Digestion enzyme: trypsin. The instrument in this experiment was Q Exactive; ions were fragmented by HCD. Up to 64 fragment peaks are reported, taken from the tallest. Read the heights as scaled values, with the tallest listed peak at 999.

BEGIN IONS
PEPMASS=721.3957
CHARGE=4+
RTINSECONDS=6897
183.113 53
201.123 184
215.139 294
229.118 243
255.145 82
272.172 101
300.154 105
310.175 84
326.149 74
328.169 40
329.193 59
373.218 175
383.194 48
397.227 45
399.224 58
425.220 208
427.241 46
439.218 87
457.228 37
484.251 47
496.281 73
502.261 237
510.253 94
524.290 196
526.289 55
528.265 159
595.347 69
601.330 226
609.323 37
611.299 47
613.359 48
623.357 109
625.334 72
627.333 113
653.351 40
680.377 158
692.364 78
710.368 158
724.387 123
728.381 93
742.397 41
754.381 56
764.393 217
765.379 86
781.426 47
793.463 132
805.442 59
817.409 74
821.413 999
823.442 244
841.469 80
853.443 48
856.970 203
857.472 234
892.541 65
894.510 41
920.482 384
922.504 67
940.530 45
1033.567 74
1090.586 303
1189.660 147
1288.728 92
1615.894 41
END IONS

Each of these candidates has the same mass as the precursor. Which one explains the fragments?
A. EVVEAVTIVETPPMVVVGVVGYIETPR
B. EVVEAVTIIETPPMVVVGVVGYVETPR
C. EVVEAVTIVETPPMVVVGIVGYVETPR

C (EVVEAVTIVETPPMVVVGIVGYVETPR).

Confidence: 0.99
Fragment matches: y2 +PR = 272.172, y3 +T = 373.218, y4 +E = 502.261, y5 +V = 601.330, y6 +Y = 764.393, y7 +G = 821.413, y8 +V = 920.482, y9 +I = 1033.567, y10 +G = 1090.586, y11 +V = 1189.660, y12 +V = 1288.728, y15 +PMV = 1615.894, y16++ +P = 856.970, b2 +EV = 229.118, b4 +VE = 457.228, b5 +A = 528.265, b6 +V = 627.333, b7 +T = 728.381, b8 +I = 841.469, b9 +V = 940.530, y2-NH3 = 255.145, y4-H2O = 484.251, b3-H2O = 310.175, b4-H2O = 439.218, b5-H2O = 510.253, b6-H2O = 609.323, b7-H2O = 710.368, a2 = 201.123, TI internal = 215.139, VEA internal = 300.154, PMV internal = 328.169, VVEA internal = 399.224, PPMV internal = 425.220, PPMVV internal = 524.290, PPMVVV internal = 623.357, y16++ 13C = 857.472